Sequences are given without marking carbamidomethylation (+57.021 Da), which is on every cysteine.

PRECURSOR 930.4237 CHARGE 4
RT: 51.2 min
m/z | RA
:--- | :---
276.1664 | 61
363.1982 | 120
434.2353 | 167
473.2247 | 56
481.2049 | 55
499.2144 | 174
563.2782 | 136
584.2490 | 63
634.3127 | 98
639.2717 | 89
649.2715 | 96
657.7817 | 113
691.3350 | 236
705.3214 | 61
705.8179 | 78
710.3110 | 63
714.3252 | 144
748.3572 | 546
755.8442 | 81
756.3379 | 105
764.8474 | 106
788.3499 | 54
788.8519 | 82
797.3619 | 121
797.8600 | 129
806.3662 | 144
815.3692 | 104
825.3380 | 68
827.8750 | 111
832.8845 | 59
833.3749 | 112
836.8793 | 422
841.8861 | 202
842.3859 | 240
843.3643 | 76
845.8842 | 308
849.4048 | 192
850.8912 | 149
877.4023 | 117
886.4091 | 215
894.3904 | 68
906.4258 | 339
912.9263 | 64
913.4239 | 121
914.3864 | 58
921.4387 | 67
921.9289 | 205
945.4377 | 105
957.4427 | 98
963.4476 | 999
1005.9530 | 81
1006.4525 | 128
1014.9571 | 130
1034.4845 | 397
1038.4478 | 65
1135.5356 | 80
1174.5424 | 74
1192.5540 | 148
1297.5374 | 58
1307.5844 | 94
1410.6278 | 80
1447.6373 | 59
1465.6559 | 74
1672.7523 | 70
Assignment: QHKEEQEEEFLTTAAAADPGAGTDGTAGGTGGAEASTR
Estimated probability: 98%
PTMs: none
Calculated mass: 3717.6626 Da
Error: +0.8 ppm
Bond coverage: 27 of 37
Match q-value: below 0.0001
Organism: Ectocarpus siliculosus
Order not fixed by the main ion series: Q1-E8, G20-A21, G22-T23, T37-R38
Fragment ions:
276.1664 → y2
363.1982 → y3
434.2353 → y4
473.2247 → y11-H2O^2+
499.2144 → int PGAGTD
563.2782 → y5
584.2490 → b9^2+
634.3127 → y6
649.2715 → b10-NH3^2+
657.7817 → b10^2+
691.3350 → y7
705.3214 → b11-H2O^2+
705.8179 → b11-NH3^2+
714.3252 → b11^2+
748.3572 → y8
755.8442 → b12-H2O^2+
756.3379 → b12-NH3^2+
764.8474 → b12^2+
788.3499 → y19-H2O^2+
788.8519 → y19-NH3^2+
797.3619 → y19^2+
797.8600 → y19^2+ 13C
806.3662 → b13-H2O^2+
815.3692 → b13^2+
836.8793 → y20-H2O^2+
841.8861 → b14-H2O^2+
842.3859 → b14-H2O^2+ 13C
845.8842 → y20^2+
849.4048 → y9
850.8912 → b14^2+
877.4023 → b15-H2O^2+
886.4091 → b15^2+
894.3904 → y21-H2O^2+
906.4258 → y10
912.9263 → b16-H2O^2+
913.4239 → b16-H2O^2+ 13C
921.9289 → b16^2+
945.4377 → y11-H2O
957.4427 → b17^2+
963.4476 → y11
1005.9530 → b18-H2O^2+
1006.4525 → b18-NH3^2+
1014.9571 → b18^2+
1034.4845 → y12
1038.4478 → b8
1135.5356 → y13
1174.5424 → y14-H2O
1192.5540 → y14
1297.5374 → b10-NH3
1307.5844 → y15
1410.6278 → b11-NH3
1447.6373 → y17-H2O
1465.6559 → y17
1672.7523 → y20-H2O

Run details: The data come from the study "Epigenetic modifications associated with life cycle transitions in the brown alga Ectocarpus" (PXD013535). organism=Ectocarpus siliculosus. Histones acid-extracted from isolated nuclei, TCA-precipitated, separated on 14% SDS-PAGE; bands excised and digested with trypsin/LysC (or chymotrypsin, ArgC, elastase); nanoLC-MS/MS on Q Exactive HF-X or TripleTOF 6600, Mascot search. Sample details: strain: Ec32; material: histones from isolated nuclei; extract: acid-extracted histones, SDS-PAGE gel band, protease digest. The protease used was trypsin. Which instrument and fragmentation? Q Exactive HF-X and HCD.